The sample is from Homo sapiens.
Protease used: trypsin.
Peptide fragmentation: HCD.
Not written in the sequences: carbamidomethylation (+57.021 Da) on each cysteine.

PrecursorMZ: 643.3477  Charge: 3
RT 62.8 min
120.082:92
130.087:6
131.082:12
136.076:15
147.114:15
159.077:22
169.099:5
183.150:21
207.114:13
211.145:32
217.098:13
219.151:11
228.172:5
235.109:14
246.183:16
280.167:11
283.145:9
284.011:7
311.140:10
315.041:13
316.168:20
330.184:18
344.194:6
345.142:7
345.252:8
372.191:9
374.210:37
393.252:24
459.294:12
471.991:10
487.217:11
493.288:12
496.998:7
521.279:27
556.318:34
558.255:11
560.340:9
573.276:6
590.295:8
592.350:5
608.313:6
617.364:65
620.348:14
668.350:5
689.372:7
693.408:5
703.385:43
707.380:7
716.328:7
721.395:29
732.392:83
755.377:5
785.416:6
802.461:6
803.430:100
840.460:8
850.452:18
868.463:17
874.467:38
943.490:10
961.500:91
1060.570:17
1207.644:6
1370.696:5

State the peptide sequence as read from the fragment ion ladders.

A neutral mass of 1927.021 Da follows from the precursor at m/z 643.3477 with charge 3+.

Reading the y ions from the C-terminus, with water plus a proton (19.018) as the start:
y1 147.114: +128.096 = K
y2 246.183: +99.069 = V
y3 345.252: +99.069 = V
y4 459.294: +114.042 = N
y5 560.340: +101.046 = T
y6 617.364: +57.024 = G
y7 732.392: +115.028 = D
y8 803.430: +71.038 = A
y9 874.467: +71.037 = A
y10 961.500: +87.033 = S
y11 1060.570: +99.070 = V
y12 1207.644: +147.074 = F
y13 1370.696: +163.052 = Y
From the last y ion to the whole peptide (MH+): 557.33 = a gap, not read here

b series, read from the N-terminus, starting from a proton (1.007):
b2 235.109: +234.102 = possibly A + Y, or F + S, or H + P (order not shown)
b? 721.395: +486.286 = a gap, not read here
b? 868.463: +147.068 = F

Between the cleavages of b 235.109 and y 1370.696, by the precursor mass: 323.23 = a gap, not read here

Putting the steps together: (234.102 Da)(323.23 Da)YFVSAADGTNVVK. This is not a full sequence.

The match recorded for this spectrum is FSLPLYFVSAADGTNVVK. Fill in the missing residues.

FS weighs 234.100, for the gap of 234.102.
LPL weighs 323.221, for the gap of 323.23.
Total: 1927.009 Da calculated, 1927.021 Da from the precursor.

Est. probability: 99%
What each peak is: imm. F 120.082, y(1)-NH3 130.087, int(SA-CO) 131.082, imm. Y 136.076, y(1) 147.114, int(SA) 159.077, int(LP-CO) 183.150, a(2) 207.114, int(LP) 211.145, b(2)-H2O 217.098, y(2)-H2O 228.172, b(2) 235.109, y(2) 246.183, int(YF-CO) 283.145, int(YF) 311.140, b(3)-H2O 330.184, int(SAAD) 345.142, y(3) 345.252, int(GTNV) 372.191, int(PLY) 374.210, y(4) 459.294, int(PLYF) 521.279, y(5) 560.340, y(6) 617.364, int(PLYFV) 620.348, b(6)-H2O 703.385, int(PLYFVS) 707.380, b(6) 721.395, y(7) 732.392, y(8)-H2O 785.416, y(8) 803.430, b(7)-H2O 850.452, b(7) 868.463, y(9) 874.467, y(10)-H2O 943.490, y(10) 961.500, y(11) 1060.570, y(12) 1207.644, y(13) 1370.696